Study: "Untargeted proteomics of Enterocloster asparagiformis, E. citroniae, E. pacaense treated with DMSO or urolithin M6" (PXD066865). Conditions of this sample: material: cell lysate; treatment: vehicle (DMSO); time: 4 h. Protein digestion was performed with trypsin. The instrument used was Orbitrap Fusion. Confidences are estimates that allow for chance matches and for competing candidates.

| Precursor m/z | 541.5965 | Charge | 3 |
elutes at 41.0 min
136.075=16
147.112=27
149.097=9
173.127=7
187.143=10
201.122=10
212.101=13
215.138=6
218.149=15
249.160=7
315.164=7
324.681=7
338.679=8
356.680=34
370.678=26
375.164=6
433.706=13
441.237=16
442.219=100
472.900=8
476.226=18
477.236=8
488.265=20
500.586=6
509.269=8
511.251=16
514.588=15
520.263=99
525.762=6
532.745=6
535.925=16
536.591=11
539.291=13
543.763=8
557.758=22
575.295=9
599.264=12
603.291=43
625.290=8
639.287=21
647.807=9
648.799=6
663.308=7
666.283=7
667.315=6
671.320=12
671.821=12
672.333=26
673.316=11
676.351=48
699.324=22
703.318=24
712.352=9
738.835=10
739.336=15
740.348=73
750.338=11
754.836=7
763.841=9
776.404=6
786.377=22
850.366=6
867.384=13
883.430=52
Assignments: y1 = 147.112; y2 = 218.149; y4 = 509.269; y5 = 672.333; y6 = 786.377; y7 = 883.430; y7^2+ = 442.219; b5 = 603.291; b6 = 740.348; b6^2+ = 370.678; b8^2+ = 476.226; b9^2+ = 557.758; b10^2+ = 639.287; b11^2+ = 703.318; b12^2+ = 738.835; y2-NH3 = 201.122; y7-NH3^2+ = 433.706; b5-CH4SO = 539.291; b6-CH4SO = 676.351; a5 = 575.295; a6 = 712.352; prec-CH4SO^3+ = 520.263; prec-NH3^3+ = 535.925; PN internal = 212.101; PNY internal = 375.164; PNYYQ internal = 666.283; Imm-Y = 136.075; b12^2+ iso1 = 739.336
Likeliest peptide: M[Oxidation]REGIHPNYYQAK [99%]
Modifications: oxidation on M1 | Molecular formula: C71H107N21O21S | Monoisotopic mass: 1621.7671 Da | Mass error: +0.3 ppm | Protein match: Large ribosomal subunit protein bL31 (rpmE, A0ABV1D0Q9) | Protein's organism: Enterocloster hominis